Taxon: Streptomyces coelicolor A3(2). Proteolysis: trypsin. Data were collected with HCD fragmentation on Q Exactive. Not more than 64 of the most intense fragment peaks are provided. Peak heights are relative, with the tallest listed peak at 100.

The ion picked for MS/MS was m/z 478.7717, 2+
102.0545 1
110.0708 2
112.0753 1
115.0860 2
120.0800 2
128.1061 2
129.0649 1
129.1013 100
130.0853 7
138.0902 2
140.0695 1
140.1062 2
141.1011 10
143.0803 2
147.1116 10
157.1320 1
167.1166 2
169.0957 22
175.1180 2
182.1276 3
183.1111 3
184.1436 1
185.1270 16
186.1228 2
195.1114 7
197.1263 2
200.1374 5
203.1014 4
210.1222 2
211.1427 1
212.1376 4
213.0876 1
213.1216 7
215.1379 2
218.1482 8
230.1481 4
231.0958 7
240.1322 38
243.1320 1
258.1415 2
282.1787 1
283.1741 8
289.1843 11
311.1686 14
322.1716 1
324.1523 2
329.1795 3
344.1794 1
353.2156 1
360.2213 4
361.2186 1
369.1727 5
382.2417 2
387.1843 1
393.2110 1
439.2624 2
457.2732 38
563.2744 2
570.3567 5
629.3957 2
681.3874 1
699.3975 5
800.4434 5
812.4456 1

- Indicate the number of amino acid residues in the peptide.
  It contains 9 residues.

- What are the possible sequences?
  [Carbamidomethyl]-VTEIPAAAK
Conf.: strong
Other possibilities: nothing close

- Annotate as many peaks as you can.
  - y1, 147.11
- y2, 218.15
- y3, 289.18
- y4, 360.22
- y5, 457.27
- y6, 570.36
- y7, 699.40
- y8, 800.44
- b2, 258.14
- b3, 387.18
- y1-17, 130.09
- y2-18, 200.14
- y7-18, 681.39
- b2-18, 240.13
- b3-18, 369.17
- a1, 129.10
- a2, 230.15
- internal AA-28, 115.09
- internal PA-28, 141.10
- internal AA, 143.08
- internal PA, 169.10
- internal TE-28, 203.10
- internal IP, 211.14
- internal EI-28, 215.14
- internal TE, 231.10
- internal EI, 243.13
- internal IPA, 282.18
- internal PAAA, 311.17
- internal TEI, 344.18
- internal IPAA, 353.22
- immonium E, 102.05